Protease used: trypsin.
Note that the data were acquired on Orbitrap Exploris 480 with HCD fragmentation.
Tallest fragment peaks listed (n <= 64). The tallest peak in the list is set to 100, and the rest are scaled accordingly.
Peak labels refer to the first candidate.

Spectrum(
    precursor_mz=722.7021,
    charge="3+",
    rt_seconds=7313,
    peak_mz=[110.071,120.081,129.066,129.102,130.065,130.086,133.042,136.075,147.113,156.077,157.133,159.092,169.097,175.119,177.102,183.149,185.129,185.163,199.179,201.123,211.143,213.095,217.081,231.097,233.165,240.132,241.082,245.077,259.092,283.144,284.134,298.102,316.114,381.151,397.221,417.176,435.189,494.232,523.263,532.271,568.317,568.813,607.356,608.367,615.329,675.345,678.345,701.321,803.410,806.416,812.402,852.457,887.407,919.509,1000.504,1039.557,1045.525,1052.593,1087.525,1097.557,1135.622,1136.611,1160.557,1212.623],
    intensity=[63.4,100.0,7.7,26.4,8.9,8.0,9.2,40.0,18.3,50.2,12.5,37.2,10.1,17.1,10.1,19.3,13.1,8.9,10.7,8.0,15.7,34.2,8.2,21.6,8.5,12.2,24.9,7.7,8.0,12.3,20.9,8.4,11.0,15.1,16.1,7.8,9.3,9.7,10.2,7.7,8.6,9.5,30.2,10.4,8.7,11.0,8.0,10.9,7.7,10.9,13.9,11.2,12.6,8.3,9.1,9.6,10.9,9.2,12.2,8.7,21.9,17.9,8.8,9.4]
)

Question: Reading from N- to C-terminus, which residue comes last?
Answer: Histidine, i.e. H.

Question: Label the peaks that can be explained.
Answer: y(1) at 156.077 | y(2) at 213.095 | y(3) at 284.134 | y(4) at 397.221 | y(6) at 607.356 | y(14)^2 at 852.457 | b(2) at 259.092 | b(3) at 316.114 | b(9)^2 at 532.271 | b(2)-H2O at 241.082 | b(3)-H2O at 298.102 | b(7)-NH3 at 812.402 | b(9)-H2O at 1045.525 | b(9)-H2O^2 at 523.263 | a(2) at 231.097 | int AG at 129.066 | int LA-CO at 157.133 | int PI-CO at 183.149 | int LA at 185.129 | int PI at 211.143 | imm. H at 110.071 | imm. F at 120.081 | imm. Y at 136.075 | imm. W at 159.092

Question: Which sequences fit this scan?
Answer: EEGFPIRPHYFWPLLAGH
Confidence: 99%

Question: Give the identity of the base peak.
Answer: m/z 120.081 is identified as imm. F, representing the immonium ion of phenylalanine.